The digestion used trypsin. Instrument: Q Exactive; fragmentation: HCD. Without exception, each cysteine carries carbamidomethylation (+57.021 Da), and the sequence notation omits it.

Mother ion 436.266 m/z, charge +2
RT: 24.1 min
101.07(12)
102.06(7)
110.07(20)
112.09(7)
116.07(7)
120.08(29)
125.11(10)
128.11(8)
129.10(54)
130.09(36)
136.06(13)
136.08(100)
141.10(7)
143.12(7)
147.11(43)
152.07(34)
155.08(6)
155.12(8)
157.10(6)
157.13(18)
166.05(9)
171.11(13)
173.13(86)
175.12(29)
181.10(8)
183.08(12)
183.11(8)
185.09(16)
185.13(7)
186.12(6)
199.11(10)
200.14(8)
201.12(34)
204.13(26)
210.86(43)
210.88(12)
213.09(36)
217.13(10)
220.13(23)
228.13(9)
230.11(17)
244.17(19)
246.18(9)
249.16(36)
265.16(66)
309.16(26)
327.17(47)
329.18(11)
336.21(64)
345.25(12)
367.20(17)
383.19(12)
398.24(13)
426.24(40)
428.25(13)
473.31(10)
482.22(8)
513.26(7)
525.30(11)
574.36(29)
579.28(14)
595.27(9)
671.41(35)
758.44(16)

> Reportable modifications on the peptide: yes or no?
Modifications to report: none.

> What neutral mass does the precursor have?
Evaluating 2 × (m/z − 1.00728) gives 870.517 Da.

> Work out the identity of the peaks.
147.11 → y1 +K
246.18 → y2 +V
345.25 → y3 +V
473.31 → y4 +Q
574.36 → y5 +T
671.41 → y6 +P
336.21 → y6^2
758.44 → y7 +S
201.12 → b2 +IS
129.10 → y1-18
130.09 → y1-17
183.11 → b2-18
173.13 → a2
309.16 → internal PTQ-18
327.17 → internal PTQ
329.18 → internal TQV
426.24 → internal PTQV
428.25 → internal TQVV
525.30 → internal PTQVV
101.07 → immonium Q

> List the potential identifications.
ISPTQVVK - 99%

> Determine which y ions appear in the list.
y1, y2, y3, y4, y5, y6 and y7.

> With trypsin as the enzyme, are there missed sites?
None present.